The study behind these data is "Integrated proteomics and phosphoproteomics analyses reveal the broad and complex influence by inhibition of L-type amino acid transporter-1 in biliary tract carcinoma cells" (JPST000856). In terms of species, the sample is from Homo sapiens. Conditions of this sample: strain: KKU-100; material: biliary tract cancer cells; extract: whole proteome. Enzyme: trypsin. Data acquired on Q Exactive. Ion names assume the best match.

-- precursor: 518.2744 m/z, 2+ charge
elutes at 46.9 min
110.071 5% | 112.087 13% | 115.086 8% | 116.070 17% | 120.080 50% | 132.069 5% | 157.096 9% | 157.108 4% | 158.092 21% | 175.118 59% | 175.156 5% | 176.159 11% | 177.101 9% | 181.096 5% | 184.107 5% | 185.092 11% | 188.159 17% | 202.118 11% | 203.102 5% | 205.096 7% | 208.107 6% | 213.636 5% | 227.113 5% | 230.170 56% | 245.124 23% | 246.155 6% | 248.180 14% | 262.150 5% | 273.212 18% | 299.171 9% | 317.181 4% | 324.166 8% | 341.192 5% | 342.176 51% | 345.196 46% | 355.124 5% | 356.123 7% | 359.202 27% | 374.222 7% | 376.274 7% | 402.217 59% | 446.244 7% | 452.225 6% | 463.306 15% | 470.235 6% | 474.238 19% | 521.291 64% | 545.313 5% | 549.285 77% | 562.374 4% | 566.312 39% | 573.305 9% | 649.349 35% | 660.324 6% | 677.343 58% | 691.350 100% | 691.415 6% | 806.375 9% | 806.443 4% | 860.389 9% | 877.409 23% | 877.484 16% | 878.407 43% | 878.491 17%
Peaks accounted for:
mz,ion
175.118,y1 +R
262.150,y2 +S
359.202,y3 +P
691.350,y6 +GFQ
345.196,b1 +[+229.1629]-D
402.217,b2 +G
549.285,b3 +F
677.343,b4 +Q
157.108,y1-18
158.092,y1-17
245.124,y2-17
341.192,y3-18
342.176,y3-17
470.235,y4-17
374.222,a2
521.291,a3
649.349,a4
157.096,internal PS-28
177.101,internal GF-28
185.092,internal PS
205.096,internal GF
112.087,imm R-17
120.080,imm F
230.170,intact tag
Proposed peptides:
1. [+229.1629]-DGFQPSR (prob. 99%)
Elemental formula: C42[13C]4H71N12[15N]O14
Precursor error: -0.5 ppm
Matched intensity: 65%
Bonds covered: 6 of 6
From protein: Transferrin receptor protein 1 (TFRC, P02786)
Neutral mass: 1034.534 Da